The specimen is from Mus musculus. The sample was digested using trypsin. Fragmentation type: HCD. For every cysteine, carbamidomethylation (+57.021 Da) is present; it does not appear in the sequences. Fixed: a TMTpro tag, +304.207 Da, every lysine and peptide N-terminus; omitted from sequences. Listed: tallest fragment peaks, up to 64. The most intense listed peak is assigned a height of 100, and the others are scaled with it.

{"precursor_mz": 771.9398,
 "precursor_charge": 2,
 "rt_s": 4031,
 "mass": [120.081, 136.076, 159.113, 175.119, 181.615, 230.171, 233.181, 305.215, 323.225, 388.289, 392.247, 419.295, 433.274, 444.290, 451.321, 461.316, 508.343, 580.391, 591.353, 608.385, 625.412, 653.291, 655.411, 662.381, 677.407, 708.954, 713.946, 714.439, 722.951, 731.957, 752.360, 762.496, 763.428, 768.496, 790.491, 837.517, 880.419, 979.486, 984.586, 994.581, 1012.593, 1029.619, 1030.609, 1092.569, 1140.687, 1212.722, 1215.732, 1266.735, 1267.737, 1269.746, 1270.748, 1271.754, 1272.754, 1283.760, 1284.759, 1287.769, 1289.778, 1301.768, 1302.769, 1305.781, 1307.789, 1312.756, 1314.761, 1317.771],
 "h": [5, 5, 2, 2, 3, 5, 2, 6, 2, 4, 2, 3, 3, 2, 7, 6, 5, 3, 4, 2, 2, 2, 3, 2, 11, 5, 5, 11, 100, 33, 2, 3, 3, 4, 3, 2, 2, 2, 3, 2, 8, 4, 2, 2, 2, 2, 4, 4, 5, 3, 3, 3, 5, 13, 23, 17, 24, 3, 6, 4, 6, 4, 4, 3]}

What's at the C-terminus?
Residue: lysine (K).

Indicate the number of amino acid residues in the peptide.
It contains 7 residues.

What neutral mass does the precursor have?
First m/z − 1.00728, then × 2: 1541.865 Da.

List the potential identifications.
1. RFS(ph)LFGK (prob. 0.98)

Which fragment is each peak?
m/z 722.951: p-H3PO4++
m/z 677.407: b3-H3PO4+
m/z 451.321: y1+
m/z 461.316: b1+
m/z 305.215: whole tag
m/z 508.343: y2+
m/z 120.081: imm F
m/z 768.496: y4+
m/z 591.353: b2-NH3+
m/z 655.411: y3+
m/z 580.391: a2+
m/z 790.491: b4-H3PO4+
m/z 984.586: y6-H3PO4+
m/z 763.428: p-NH3++
m/z 1092.569: b6+
m/z 608.385: b2+
m/z 837.517: y5-H3PO4+
m/z 994.581: b6-H3PO4+

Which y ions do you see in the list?
y1, y2, y3 and y4.

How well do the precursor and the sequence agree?
Computed m/z 771.9381, giving +2.2 ppm error.

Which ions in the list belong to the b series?
b1, b2 and b6.

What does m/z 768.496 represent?
The peak at m/z 768.496 belongs to y4+, i.e. the last 4 residues (LFGK), charge 1+.